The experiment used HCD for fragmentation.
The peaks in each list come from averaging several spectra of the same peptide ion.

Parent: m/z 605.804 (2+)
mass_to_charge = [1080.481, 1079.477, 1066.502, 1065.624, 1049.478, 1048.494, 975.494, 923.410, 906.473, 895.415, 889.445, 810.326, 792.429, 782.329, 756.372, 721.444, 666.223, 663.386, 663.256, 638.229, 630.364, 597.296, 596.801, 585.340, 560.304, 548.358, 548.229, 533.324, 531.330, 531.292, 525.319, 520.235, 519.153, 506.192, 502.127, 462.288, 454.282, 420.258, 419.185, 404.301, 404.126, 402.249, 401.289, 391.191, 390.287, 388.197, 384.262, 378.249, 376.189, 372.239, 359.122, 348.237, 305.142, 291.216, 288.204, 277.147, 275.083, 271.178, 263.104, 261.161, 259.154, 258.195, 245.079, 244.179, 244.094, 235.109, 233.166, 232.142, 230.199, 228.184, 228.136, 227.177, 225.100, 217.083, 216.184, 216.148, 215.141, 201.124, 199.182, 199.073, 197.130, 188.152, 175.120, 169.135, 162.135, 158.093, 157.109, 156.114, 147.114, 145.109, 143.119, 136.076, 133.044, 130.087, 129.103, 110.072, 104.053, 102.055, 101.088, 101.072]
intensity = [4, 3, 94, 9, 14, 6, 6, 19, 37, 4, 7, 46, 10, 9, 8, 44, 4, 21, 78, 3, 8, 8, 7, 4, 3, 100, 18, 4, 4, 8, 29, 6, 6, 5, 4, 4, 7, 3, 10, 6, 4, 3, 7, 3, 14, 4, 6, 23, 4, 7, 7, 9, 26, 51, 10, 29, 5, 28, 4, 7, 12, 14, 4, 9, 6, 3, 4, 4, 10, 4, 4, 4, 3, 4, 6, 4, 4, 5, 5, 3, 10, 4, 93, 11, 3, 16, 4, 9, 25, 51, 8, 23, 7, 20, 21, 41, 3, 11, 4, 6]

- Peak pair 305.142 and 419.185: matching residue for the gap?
  gap=114.043; residue=asparagine (N); residue mass=114.043

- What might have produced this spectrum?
  [iTRAQ4plex]-C[Carbamidomethyl]NEDFLLR
Posterior probability: 0.99

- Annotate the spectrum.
  - 548.36: y4
- 175.12: y1
- 663.26: b4
- 145.11: cleaved tag
- 810.33: b5
- 906.47: y7
- 277.15: a1
- 271.18: y2-NH3
- 305.14: b1
- 663.39: y5
- 923.41: b6
- 548.23: b3
- 158.09: y1-NH3
- 102.06: immonium E
- 288.20: y2
- 792.43: y6
- 419.19: b2
- 782.33: a5
- 597.30: precursor-NH3 2+
- 596.80: precursor-H2O 2+
- 261.16: internal FL
- 133.04: immonium C(cam)
- 401.29: y3
- 359.12: internal NED
- 889.45: y7-NH3
- 244.09: internal NE
- 520.24: a3
- 384.26: y3-NH3
- 199.18: internal LL-CO
- 506.19: internal NEDF
- 233.17: internal FL-CO
- 263.10: internal DF
- 227.18: internal LL
- 376.19: internal DFL
- 895.42: a6
- 217.08: internal ED-CO
- 157.11: y1-H2O
- 531.33: y4-NH3
- 245.08: internal ED
- 235.11: internal DF-CO
- 391.19: a2

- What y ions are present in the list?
  y1, y2, y3, y4, y5, y6 and y7.

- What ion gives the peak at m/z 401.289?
  m/z 401.289 is y3: the last 3 residues (LLR), charge 1+.

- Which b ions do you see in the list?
  b1, b2, b3, b4, b5 and b6.